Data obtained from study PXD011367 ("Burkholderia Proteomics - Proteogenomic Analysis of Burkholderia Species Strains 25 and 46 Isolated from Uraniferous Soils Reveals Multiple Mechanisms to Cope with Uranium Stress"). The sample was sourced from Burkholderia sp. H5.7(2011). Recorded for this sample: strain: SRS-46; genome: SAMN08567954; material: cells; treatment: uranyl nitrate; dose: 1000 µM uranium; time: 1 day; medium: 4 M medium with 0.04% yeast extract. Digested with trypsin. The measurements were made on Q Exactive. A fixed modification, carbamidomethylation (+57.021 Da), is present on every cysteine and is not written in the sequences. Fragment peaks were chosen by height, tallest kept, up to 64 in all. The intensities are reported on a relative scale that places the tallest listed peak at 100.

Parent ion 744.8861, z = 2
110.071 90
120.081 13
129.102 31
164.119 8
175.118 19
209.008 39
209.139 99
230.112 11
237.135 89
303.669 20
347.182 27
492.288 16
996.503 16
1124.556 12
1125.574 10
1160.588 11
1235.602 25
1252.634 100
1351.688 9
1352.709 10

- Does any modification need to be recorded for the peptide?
  The answer is no.

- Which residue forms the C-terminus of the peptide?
  Arginine [R].

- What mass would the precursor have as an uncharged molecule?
  1487.758 Da, from (m/z − 1.00728) × 2.

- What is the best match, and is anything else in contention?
    HVQQFVEEGFLR: 0.99

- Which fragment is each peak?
  110.071 (imm(H)), 120.081 (imm(F)), 175.118 (y1), 209.139 (a2), 237.135 (b2), 347.182 (b3-H2O), 492.288 (y4), 996.503 (y8), 1124.556 (y9), 1235.602 (y10-NH3), 1252.634 (y10), 1351.688 (y11)

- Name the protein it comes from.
  Isocitrate dehydrogenase [NADP] (C5615_06080, A0A2S8J1D4, Burkholderia cepacia), residues 590 to 601 (not unique: other genes encoding it, 22).

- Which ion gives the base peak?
  The peak at m/z 1252.634 belongs to y10, i.e. the last 10 residues (QQFVEEGFLR), charge 1+.